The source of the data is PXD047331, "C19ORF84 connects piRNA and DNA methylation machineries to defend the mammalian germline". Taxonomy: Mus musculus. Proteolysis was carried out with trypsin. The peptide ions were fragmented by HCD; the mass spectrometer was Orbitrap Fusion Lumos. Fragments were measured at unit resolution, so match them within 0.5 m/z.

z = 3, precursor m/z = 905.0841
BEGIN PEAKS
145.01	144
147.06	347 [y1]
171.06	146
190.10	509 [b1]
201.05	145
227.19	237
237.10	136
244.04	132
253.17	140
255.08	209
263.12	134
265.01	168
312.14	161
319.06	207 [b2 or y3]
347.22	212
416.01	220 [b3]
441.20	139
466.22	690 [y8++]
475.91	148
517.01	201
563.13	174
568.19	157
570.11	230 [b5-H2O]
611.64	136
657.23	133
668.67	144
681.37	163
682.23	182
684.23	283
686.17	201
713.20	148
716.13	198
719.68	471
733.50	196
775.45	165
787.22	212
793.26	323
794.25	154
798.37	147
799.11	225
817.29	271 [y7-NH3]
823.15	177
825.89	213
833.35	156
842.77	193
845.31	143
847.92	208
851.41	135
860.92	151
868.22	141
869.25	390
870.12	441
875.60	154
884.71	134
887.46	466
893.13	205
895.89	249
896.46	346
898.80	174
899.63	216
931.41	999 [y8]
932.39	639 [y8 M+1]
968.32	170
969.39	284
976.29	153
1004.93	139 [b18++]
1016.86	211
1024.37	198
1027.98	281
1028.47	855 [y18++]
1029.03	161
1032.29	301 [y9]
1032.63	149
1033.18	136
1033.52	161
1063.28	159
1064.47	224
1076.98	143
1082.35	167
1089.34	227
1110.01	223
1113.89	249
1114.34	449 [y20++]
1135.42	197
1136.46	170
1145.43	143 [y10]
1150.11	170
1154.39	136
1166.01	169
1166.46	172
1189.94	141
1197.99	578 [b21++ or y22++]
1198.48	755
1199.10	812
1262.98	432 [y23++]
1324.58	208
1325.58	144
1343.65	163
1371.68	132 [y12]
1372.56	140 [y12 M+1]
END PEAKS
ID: [Acetyl]-M[Oxidation]EPATAPRPDM[Oxidation]APELTPEEEQATK [almost certain]
Modifications: acetylation on the N-terminus, oxidation on M1 and oxidation on M11; Formula: C113H181N29O44S2; Theoretical neutral mass: 2712.2259 Da; Precursor error: +1.7 ppm; Share of listed intensity explained: 30%; Bond coverage: 10 of 23; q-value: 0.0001; Source protein: Tyrosine-protein phosphatase non-receptor type 9 (Ptpn9, O35239); Position in protein: 1-24; Protein's organism: Mus musculus; Measured neutral mass: 2712.230 Da; Order taken from the database: E2-P3, T5-A6, P7-A12, P13-E14, P17-E18, E19-T23